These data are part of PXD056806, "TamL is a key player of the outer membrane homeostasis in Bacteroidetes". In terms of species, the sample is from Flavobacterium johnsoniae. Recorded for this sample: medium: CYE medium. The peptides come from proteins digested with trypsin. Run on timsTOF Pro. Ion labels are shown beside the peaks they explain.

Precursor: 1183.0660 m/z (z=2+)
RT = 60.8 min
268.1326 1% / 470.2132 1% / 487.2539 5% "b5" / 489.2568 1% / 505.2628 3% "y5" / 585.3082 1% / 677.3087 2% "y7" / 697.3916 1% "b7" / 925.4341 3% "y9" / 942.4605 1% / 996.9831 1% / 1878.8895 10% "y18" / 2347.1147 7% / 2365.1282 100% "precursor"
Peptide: TTNGLPIQQTGNSQFTGDDTAAK, low, 60%